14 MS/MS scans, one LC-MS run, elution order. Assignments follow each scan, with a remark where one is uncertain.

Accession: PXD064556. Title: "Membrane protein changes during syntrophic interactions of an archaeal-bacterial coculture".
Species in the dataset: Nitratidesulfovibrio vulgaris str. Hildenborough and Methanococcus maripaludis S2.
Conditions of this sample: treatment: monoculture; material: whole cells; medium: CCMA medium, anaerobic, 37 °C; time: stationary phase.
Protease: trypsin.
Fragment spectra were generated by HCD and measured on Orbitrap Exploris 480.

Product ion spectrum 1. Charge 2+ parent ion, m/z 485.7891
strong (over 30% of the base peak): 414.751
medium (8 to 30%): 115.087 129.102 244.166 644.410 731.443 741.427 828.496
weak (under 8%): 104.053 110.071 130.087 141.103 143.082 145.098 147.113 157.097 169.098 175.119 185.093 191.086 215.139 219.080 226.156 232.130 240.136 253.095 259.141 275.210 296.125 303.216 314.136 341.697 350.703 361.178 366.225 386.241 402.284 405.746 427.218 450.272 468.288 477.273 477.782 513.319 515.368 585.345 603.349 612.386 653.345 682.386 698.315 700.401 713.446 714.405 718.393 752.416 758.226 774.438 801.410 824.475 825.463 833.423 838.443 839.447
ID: LTRPQLDK - 80%
Identified fragments: 129.102 (y1-H2O), 130.087 (y1-NH3), 147.113 (y1), 215.139 (b2), 468.288 (b4), 477.273 (precursor-NH3++), 824.475 (b7)

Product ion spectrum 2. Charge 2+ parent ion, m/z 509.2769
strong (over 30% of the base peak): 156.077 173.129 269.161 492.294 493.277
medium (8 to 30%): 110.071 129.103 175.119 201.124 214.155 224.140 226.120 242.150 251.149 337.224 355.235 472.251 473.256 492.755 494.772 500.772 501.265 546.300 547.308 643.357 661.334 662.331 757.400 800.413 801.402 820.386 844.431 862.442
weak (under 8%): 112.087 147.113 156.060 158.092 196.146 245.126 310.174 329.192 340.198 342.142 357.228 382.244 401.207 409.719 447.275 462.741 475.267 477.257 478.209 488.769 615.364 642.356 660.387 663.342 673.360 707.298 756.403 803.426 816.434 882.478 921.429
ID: SIRDAVNSR - 99%
Chemical formula: C40H72N16O15
Intensity explained: 18%
Protein: AP endonuclease, family 2 (MMP1549, Q6LX05)
Position in protein: 248-256
Identified fragments: 112.087 (imm(R-NH3)), 158.092 (y1-NH3), 173.129 (a2), 175.119 (y1), 201.124 (b2), 245.126 (y2-NH3), 340.198 (b3-NH3), 357.228 (b3), 472.251 (b4), 475.267 (y4), 500.772 (precursor-NH3++), 546.300 (y5), 642.356 (b6), 661.334 (y6), 756.403 (b7), 800.413 (y7-NH3)

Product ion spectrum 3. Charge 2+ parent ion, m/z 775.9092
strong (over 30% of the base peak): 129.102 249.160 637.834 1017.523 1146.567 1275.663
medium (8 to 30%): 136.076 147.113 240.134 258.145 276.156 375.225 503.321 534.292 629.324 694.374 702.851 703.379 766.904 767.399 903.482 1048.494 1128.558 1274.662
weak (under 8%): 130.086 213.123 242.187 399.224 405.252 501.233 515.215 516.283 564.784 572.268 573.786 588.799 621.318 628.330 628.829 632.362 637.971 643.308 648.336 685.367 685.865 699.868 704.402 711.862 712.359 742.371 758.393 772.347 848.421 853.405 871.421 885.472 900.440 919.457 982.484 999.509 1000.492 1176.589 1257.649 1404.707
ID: YLKENEAAEKVEK - 99%
Chemical formula: C68H111N17O24
Intensity explained: 87%
Protein: 3-isopropylmalate dehydrogenase (leuB, Q6LZT4)
Position in protein: 286-298
Identified fragments: 129.102 (y1-H2O), 130.086 (y1-NH3), 136.076 (imm(Y)), 147.113 (y1), 242.187 (int. LK), 249.160 (a2), 258.145 (y2-H2O), 276.156 (y2), 375.225 (y3), 405.252 (b3), 501.233 (int. KENE), 503.321 (y4), 516.283 (b4-H2O), 534.292 (b4), 564.784 (y10-H2O++), 573.786 (y10++), 588.799 (b10++), 628.829 (y11-H2O++), 629.324 (b11-H2O++), 632.362 (y5), 637.834 (y11++), 648.336 (b5), 685.367 (y12-H2O++), 685.865 (y12-NH3++), 694.374 (y12++), 702.851 (b12++), 766.904 (precursor-H2O++), 767.399 (precursor-NH3++), 848.421 (b7), 885.472 (y8-H2O), 903.482 (y8), 919.457 (b8), 999.509 (y9-H2O), 1000.492 (y9-NH3), 1017.523 (y9), 1048.494 (b9), 1128.558 (y10-H2O), 1146.567 (y10), 1176.589 (b10), 1257.649 (b11-H2O), 1274.662 (y11), 1275.663 (b11), 1404.707 (b12)

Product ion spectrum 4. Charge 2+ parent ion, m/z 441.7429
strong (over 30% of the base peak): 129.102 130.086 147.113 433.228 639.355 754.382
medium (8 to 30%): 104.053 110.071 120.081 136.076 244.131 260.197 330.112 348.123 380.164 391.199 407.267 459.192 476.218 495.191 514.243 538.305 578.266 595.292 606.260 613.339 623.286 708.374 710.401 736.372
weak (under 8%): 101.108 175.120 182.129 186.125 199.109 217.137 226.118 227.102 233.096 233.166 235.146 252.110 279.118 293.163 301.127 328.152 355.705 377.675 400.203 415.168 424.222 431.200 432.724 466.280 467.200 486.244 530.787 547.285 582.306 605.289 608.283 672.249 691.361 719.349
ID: KDTMFIK - 99%
Chemical formula: C40H67N9O11S
Intensity explained: 75%
Protein: Phosphoenolpyruvate synthase (ppsA, Q6LY97)
Position in protein: 248-254
Identified fragments: 101.108 (a1), 104.053 (imm(M)), 120.081 (imm(F)), 129.102 (y1-H2O), 130.086 (y1-NH3), 147.113 (y1), 226.118 (b2-H2O), 227.102 (b2-NH3), 233.096 (int. TM), 244.131 (b2), 260.197 (y2), 279.118 (int. MF), 328.152 (b3-NH3), 330.112 (int. DTM-H2O), 348.123 (int. DTM), 380.164 (int. TMF), 407.267 (y3), 433.228 (precursor-NH3++), 459.192 (b4-NH3), 476.218 (b4), 495.191 (int. DTMF), 538.305 (y4), 595.292 (a5), 606.260 (b5-NH3), 623.286 (b5), 639.355 (y5), 708.374 (a6), 719.349 (b6-NH3), 736.372 (b6), 754.382 (y6)

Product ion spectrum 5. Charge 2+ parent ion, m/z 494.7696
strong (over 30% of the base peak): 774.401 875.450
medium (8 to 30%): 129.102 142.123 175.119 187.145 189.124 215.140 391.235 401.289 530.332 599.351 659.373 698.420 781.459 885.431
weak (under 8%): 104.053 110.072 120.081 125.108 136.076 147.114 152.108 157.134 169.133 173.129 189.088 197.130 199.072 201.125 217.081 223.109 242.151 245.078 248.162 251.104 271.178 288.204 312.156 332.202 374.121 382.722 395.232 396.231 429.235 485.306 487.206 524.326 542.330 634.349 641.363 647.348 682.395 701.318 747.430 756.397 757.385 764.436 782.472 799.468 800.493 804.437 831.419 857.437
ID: LTDEELIR - 99%
Chemical formula: C42H73N11O16
Intensity explained: 65%
Protein: Rubrerythrin diiron-binding domain-containing protein (MMP1608, Q6LWU6)
Position in protein: 17-24
Identified fragments: 175.119 (y1), 187.145 (a2), 189.088 (int. TD-CO), 197.130 (b2-H2O), 199.072 (int. TD-H2O), 215.140 (b2), 217.081 (int. TD), 245.078 (int. DE), 271.178 (y2-NH3), 288.204 (y2), 312.156 (b3-H2O), 374.121 (int. DEE), 401.289 (y3), 487.206 (int. DEEL), 530.332 (y4), 641.363 (y5-H2O), 659.373 (y5), 756.397 (y6-H2O), 774.401 (y6), 857.437 (y7-H2O), 875.450 (y7)

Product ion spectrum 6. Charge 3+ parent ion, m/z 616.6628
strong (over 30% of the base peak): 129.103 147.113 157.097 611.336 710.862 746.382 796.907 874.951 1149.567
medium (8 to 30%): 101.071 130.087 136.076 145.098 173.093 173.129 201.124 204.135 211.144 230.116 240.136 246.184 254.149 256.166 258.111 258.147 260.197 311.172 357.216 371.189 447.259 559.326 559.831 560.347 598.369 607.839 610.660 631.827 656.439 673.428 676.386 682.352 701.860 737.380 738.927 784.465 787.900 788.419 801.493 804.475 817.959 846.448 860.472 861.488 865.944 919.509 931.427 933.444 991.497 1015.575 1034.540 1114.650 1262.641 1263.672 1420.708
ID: VGVTAGTIDDDKSSELLK - 99%
Chemical formula: C78H134N20O31
Intensity explained: 67%
Protein: Solute-binding protein/glutamate receptor:Bacterial extracellular solute-binding protein, family 3 (yqiX, Q6LWS4)
Position in protein: 139-156
Identified fragments: 129.103 (a2), 130.087 (y1-NH3), 145.098 (int. TA-CO), 147.113 (y1), 157.097 (b2), 173.093 (int. TA), 173.129 (int. VT-CO), 201.124 (int. VT), 230.116 (int. TAG), 240.136 (int. GVT-H2O), 256.166 (b3), 258.147 (int. GVT), 260.197 (y2), 357.216 (b4), 610.660 (precursor-H2O+++), 631.827 (y11++), 676.386 (y6), 682.352 (y12++), 701.860 (y13-H2O++), 710.862 (y13++), 737.380 (y14-H2O++), 746.382 (y14++), 787.900 (y15-H2O++), 796.907 (y15++), 804.475 (y7), 846.448 (y16++), 865.944 (y17-H2O++), 874.951 (y17++), 919.509 (y8), 1034.540 (y9), 1149.567 (y10), 1262.641 (y11), 1420.708 (y13)
Probable second peptide in the scan: QSGTAYKVDVQLLKDGK, 3+, precursor 617.34. Ions: 204.135 (y2), 447.259 (y4), 673.428 (y6), 1015.575 (y9), 1114.650 (y10)

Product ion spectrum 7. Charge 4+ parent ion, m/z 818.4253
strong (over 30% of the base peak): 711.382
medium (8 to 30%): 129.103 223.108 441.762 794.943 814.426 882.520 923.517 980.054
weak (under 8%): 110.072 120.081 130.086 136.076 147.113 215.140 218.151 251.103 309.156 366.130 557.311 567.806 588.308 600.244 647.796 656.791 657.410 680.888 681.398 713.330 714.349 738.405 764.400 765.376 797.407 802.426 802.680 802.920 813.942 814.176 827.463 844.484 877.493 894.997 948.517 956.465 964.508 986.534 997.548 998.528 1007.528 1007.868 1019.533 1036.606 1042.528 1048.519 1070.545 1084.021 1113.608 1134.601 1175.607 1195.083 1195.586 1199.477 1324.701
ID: SYDEM(+15.99)EKDGKILGTVIDILHDPGRSAPVAK - 99%
Chemical formula: C142H232N38O48S
Intensity explained: 51%
Protein: Large ribosomal subunit protein uL2 (rpl2, Q6LX08)
Position in protein: 32-61
Identified fragments: 110.072 (imm(H)), 129.103 (y1-H2O), 130.086 (y1-NH3), 136.076 (imm(Y)), 147.113 (y1), 218.151 (y2), 223.108 (a2), 251.103 (b2), 366.130 (b3), 441.762 (y9++), 567.806 (y11++), 600.244 (b10++), 647.796 (b11-H2O++), 656.791 (b11++), 680.888 (y13++), 713.330 (b12++), 738.405 (y14++), 794.943 (y15++), 802.426 (precursor-CH4SO++++), 802.680 (precursor-CH4SO++++ isotope), 814.176 (precursor-NH3++++), 814.426 (precursor-NH3++++ isotope), 844.484 (y16++), 882.520 (y9), 894.997 (y17++), 923.517 (y18++), 980.054 (y19++), 997.548 (y10), 1007.528 (y28+++), 1007.868 (y28+++ isotope), 1036.606 (y20++), 1134.601 (y11), 1195.083 (b21++), 1195.586 (b21++ isotope), 1199.477 (b10)

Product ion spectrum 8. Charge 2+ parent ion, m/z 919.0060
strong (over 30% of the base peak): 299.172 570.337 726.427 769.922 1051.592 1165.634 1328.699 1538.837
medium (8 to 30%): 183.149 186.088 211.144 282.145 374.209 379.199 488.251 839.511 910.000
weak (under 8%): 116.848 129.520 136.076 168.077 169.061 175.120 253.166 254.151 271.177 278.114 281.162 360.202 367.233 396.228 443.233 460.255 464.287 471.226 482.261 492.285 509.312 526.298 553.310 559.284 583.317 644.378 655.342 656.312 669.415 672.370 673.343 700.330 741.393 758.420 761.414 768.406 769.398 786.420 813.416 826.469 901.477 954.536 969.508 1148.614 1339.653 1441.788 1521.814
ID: QGIPLYNPDIGVPLGQR - 99%
Chemical formula: C83H133N23O24
Intensity explained: 94%
Protein: Methyl-coenzyme M reductase subunit alpha (mcrA, Q6LWZ5)
Position in protein: 55-71
Identified fragments: 136.076 (imm(Y)), 168.077 (b2-H2O), 169.061 (b2-NH3), 175.120 (y1), 183.149 (int. IP-CO), 186.088 (b2), 211.144 (int. IP), 254.151 (int. GVP), 271.177 (a3), 278.114 (int. YN), 281.162 (b3-H2O), 282.145 (b3-NH3), 299.172 (b3), 360.202 (y3), 367.233 (int. IGVP), 374.209 (int. PLY), 379.199 (b4-NH3), 396.228 (b4), 482.261 (int. PDIGV), 488.251 (int. PLYN), 492.285 (b5-NH3), 509.312 (b5), 526.298 (y10++), 553.310 (y5-NH3), 570.337 (y5), 583.317 (y11++), 644.378 (a6), 655.342 (b6-NH3), 669.415 (y6), 672.370 (b6), 700.330 (int. PLYNPD), 726.427 (y7), 758.420 (a7), 761.414 (y14-NH3++), 768.406 (b7-H2O), 769.398 (b7-NH3), 769.922 (y14++), 786.420 (b7), 826.469 (y15++), 839.511 (y8), 910.000 (precursor-H2O++), 954.536 (y9), 1051.592 (y10), 1148.614 (y11-NH3), 1165.634 (y11), 1328.699 (y12), 1441.788 (y13), 1521.814 (y14-NH3), 1538.837 (y14)

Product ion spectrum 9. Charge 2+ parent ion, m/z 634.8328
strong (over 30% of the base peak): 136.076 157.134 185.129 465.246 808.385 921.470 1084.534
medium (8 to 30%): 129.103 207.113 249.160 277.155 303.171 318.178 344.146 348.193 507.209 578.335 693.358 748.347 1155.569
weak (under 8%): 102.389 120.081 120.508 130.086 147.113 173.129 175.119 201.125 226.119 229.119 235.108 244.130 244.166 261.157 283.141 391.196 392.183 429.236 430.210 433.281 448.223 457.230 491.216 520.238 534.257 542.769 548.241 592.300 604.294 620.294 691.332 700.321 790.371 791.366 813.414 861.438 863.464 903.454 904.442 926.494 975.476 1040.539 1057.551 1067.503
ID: LAYLDDIFGNK - 99%
Chemical formula: C59H89N13O18
Intensity explained: 89%
Protein: Alanine dehydrogenase (ald, Q6LX40)
Position in protein: 204-214
Identified fragments: 120.081 (imm(F)), 129.103 (y1-H2O), 130.086 (y1-NH3), 136.076 (imm(Y)), 147.113 (y1), 157.134 (a2), 185.129 (b2), 201.125 (int. LD-CO), 207.113 (int. AY-CO), 229.119 (int. LD), 235.108 (int. AY), 244.130 (y2-NH3), 249.160 (int. YL-CO), 261.157 (y2), 277.155 (int. YL), 318.178 (y3), 344.146 (int. LDD), 348.193 (b3), 392.183 (int. YLD), 448.223 (y4-NH3), 457.230 (int. LDDI), 465.246 (y4), 491.216 (int. DDIF), 507.209 (int. YLDD), 534.257 (y9-NH3++), 542.769 (y9++), 578.335 (y5), 691.332 (b6), 693.358 (y6), 790.371 (y7-H2O), 791.366 (y7-NH3), 808.385 (y7), 903.454 (y8-H2O), 904.442 (y8-NH3), 921.470 (y8), 1067.503 (y9-NH3), 1084.534 (y9), 1155.569 (y10)

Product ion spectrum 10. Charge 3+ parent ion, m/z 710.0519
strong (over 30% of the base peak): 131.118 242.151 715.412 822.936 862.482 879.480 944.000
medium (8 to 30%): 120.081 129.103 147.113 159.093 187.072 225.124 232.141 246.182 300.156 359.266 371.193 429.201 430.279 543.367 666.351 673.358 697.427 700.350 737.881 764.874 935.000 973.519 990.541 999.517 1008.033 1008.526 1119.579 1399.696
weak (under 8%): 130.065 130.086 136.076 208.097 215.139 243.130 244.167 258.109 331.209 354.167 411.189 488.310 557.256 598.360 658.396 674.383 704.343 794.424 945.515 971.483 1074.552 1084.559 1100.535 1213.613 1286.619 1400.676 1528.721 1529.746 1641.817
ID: LQELGLEASRDELWEIVK - 99%
Chemical formula: C95H154N24O31
Intensity explained: 53%
Protein: 2-oxosuberate synthase, first step (aksA, Q6M0W5)
Position in protein: 343-360
Identified fragments: 129.103 (y1-H2O), 130.086 (y1-NH3), 147.113 (y1), 159.093 (imm(W)), 225.124 (b2-NH3), 242.151 (b2), 246.182 (y2), 258.109 (int. QE), 354.167 (b3-NH3), 359.266 (y3), 371.193 (b3), 488.310 (y4), 673.358 (y11++), 674.383 (y5), 737.881 (y12++), 794.424 (y13++), 822.936 (y14++), 879.480 (y15++), 935.000 (y16-H2O++), 944.000 (y16++), 999.517 (y17-NH3++), 1008.033 (y17++), 1008.526 (y17++ isotope)
Probable second peptide in the scan: DALEQFGDIVVGR, 2+, precursor 709.87. Ions: 187.072 (b2), 232.141 (y2), 300.156 (b3), 331.209 (y3), 429.201 (b4), 430.279 (y4), 557.256 (b5), 715.412 (y7), 862.482 (y8), 990.541 (y9), 1119.579 (y10)

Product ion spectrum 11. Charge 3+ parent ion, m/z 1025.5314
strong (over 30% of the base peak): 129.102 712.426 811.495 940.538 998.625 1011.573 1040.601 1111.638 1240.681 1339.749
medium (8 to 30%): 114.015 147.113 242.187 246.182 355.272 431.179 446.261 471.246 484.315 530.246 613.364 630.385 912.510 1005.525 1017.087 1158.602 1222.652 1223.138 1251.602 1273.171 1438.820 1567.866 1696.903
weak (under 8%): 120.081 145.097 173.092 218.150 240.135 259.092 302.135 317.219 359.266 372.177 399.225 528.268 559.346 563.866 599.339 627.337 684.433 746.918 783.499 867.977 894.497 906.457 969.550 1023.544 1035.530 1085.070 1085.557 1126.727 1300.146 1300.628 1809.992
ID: TAEEVTKFVMDYEEFEKPVTAATVLVK - 99%
Chemical formula: C140H220N30O45S
Intensity explained: 27%
Protein: IMP cyclohydrolase (purO, Q6LXN9)
Position in protein: 167-193
Identified fragments: 120.081 (imm(F)), 129.102 (y1-H2O), 145.097 (a2), 147.113 (y1), 173.092 (b2), 246.182 (y2), 302.135 (b3), 359.266 (y3), 431.179 (b4), 530.246 (b5), 563.866 (y11++), 684.433 (y7-NH3), 906.457 (b8), 998.625 (y10), 1005.525 (b9), 1035.530 (y18++), 1085.070 (y19++), 1126.727 (y11), 1158.602 (y20++), 1222.652 (y21++), 1251.602 (b11), 1273.171 (y22++), 1300.628 (b23-NH3++)
Probable second peptide in the scan: LKIEEVVEAPEAIALEVAK, 2+, precursor 1026.09. Ions: 218.150 (y2), 242.187 (b2), 317.219 (y3), 355.272 (b3), 446.261 (y4), 484.315 (b4), 559.346 (y5), 630.385 (y6), 712.426 (b6), 811.495 (b7), 940.538 (b8), 1011.573 (b9), 1040.601 (y10), 1111.638 (y11), 1240.681 (y12), 1339.749 (y13), 1438.820 (y14), 1567.866 (y15), 1696.903 (y16), 1809.992 (y17)

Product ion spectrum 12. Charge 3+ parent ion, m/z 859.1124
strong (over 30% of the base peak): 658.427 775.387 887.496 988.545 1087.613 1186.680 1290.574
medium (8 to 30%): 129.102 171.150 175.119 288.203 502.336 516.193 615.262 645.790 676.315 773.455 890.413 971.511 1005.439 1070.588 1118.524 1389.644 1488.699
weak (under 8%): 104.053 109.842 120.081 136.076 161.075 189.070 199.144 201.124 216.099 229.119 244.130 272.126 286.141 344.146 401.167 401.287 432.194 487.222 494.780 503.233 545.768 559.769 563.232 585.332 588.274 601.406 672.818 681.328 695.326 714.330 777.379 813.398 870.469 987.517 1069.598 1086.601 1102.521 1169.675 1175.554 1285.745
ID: GMDKMLVDDLGDVVVTNDGVTILR - 99%
Chemical formula: C109H187N29O38S2
Intensity explained: 88%
Identified fragments: 104.053 (imm(M)), 161.075 (a2), 171.150 (int. VV-CO), 175.119 (y1), 189.070 (b2), 199.144 (int. VV), 201.124 (int. VT), 216.099 (int. TN), 229.119 (int. DL), 244.130 (int. DK), 272.126 (int. GDV), 286.141 (int. DLG), 288.203 (y2), 344.146 (int. DDL), 401.167 (int. DDLG), 401.287 (y3), 432.194 (b4), 494.780 (y9++), 502.336 (y4), 559.769 (b10++), 563.232 (b5), 585.332 (y11-NH3++), 588.274 (b11++), 601.406 (y5), 645.790 (b12++), 658.427 (y6), 676.315 (b6), 695.326 (b13++), 773.455 (y7), 775.387 (b7), 870.469 (y8-NH3), 887.496 (y8), 890.413 (b8), 971.511 (y9-NH3), 988.545 (y9), 1005.439 (b9), 1069.598 (y10-H2O), 1070.588 (y10-NH3), 1087.613 (y10), 1118.524 (b10), 1175.554 (b11), 1186.680 (y11), 1285.745 (y12), 1290.574 (b12), 1389.644 (b13), 1488.699 (b14)

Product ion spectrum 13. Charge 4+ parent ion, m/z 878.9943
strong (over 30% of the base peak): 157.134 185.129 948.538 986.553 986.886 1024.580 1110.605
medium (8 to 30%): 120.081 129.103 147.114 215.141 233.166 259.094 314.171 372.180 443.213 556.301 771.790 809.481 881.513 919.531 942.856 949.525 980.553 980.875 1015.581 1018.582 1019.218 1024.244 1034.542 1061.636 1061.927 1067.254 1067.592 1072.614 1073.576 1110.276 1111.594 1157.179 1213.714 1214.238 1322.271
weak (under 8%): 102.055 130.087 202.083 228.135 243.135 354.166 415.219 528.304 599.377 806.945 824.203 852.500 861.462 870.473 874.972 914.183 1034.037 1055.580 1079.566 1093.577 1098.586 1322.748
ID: AIEELNSNSEIGLIITTERIGEKIRDAISSIK - 90%
Chemical formula: C151H262N42O53
Intensity explained: 67%
Protein: A-type ATP synthase subunit F (atpF, Q6LYE8)
Position in protein: 35-66
Identified fragments: 102.055 (imm(E)), 129.103 (y1-H2O), 130.087 (y1-NH3), 147.114 (y1), 157.134 (a2), 185.129 (b2), 314.171 (b3), 354.166 (int. IEE-H2O), 372.180 (int. IEE), 415.219 (a4), 443.213 (b4), 528.304 (a5), 556.301 (b5), 771.790 (y21+++), 809.481 (y22+++), 852.500 (y23+++), 881.513 (y24+++), 919.531 (y25+++), 948.538 (y26+++), 986.553 (y27+++), 986.886 (y27+++ isotope), 1015.581 (y18++), 1024.244 (y28+++), 1024.580 (y28+++ isotope), 1034.037 (b19-NH3++), 1034.542 (b19-NH3++ isotope), 1067.254 (y29+++), 1067.592 (y29+++ isotope), 1110.276 (y30+++), 1110.605 (y30+++ isotope), 1157.179 (y21++), 1213.714 (y22++)

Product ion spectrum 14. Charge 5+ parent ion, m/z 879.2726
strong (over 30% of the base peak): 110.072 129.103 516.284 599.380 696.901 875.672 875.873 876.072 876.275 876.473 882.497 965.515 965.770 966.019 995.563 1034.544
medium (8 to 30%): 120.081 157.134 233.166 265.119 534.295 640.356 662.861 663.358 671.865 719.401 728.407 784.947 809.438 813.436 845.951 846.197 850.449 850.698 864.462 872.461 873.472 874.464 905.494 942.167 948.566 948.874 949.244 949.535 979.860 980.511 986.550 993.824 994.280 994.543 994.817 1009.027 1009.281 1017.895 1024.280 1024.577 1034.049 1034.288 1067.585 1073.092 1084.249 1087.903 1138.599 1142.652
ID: EYKLPVIHYAQLLGMAMGMTPKEVALDLHFIPADPLLEK - 90%
Chemical formula: C204H323N47O54S3
Intensity explained: 55%
Protein: H(2)/formate:CoB-CoM heterodisulfide,ferredoxin reductase subunit B1 (hdrB1, Q6LY38)
Position in protein: 257-295
Identified fragments: 110.072 (imm(H)), 120.081 (imm(F)), 129.103 (y1-H2O), 265.119 (a2), 516.284 (b4-H2O), 534.295 (b4), 599.380 (y5), 640.356 (y11++), 662.861 (b11-H2O++), 663.358 (b11-NH3++), 671.865 (b11++), 696.901 (y12++), 719.401 (b12-H2O++), 728.407 (b12++), 784.947 (b13++), 875.672 (precursor-H2O^5), 875.873 (precursor-NH3^5), 876.072 (precursor-NH3^5 isotope), 876.275 (precursor-NH3^5 2nd isotope), 876.473 (precursor-NH3^5 3rd isotope), 882.497 (y8), 905.494 (b16-H2O++), 942.167 (y26+++), 979.860 (y27+++), 1024.577 (y18++), 1073.092 (y19++), 1084.249 (b29+++), 1142.652 (y10)